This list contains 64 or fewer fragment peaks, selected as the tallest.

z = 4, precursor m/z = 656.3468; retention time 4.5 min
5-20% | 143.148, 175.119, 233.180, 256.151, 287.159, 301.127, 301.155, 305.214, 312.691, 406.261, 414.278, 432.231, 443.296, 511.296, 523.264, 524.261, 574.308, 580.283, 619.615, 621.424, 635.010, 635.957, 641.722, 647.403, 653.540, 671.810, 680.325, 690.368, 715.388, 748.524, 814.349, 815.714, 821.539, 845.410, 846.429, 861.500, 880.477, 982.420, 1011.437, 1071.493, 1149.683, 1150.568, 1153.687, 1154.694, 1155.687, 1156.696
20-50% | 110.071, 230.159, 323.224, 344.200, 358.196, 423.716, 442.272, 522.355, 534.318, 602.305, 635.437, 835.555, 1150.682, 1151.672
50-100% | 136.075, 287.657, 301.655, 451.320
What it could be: {"[TMTpro]-HC[Carbamidomethyl]IMQANAEYHQSILAK[TMTpro]": "secure, 99%"}
Elemental formula: C102[13C]14H186N28[15N]4O32S2 | Precursor error: -4.7 ppm | Matched intensity: 51% | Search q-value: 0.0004 | From protein: Programmed cell death 6-interacting protein (PDCD6IP, Q8WUM4) | Neutral mass: 2621.358 Da
Fragment ions: 451.320 y1, 522.355 y2, 635.437 y3, 748.524 y4, 835.555 y5, 442.272 b1, 602.305 b2, 301.655 b2++, 715.388 b3, 358.196 b3++, 846.429 b4, 423.716 b4++, 523.264 b6++, 580.283 b7++, 680.325 b9++, 880.477 y13-NH3++, 671.810 b9-NH3++, 414.278 a1, 574.308 a2, 301.127 int. YH, 110.071 H immonium, 136.075 Y immonium, 305.214 cleaved tag

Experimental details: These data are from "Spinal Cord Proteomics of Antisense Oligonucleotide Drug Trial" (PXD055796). Sample organism: Homo sapiens. Sample details: run type: fraction series; material: spinal cord tissue; extract: high-pH reversed-phase peptide fraction; fraction: 05. Enzymatic digestion was performed using trypsin. The mass spectrometer used was Orbitrap Astral, with HCD as the fragmentation method.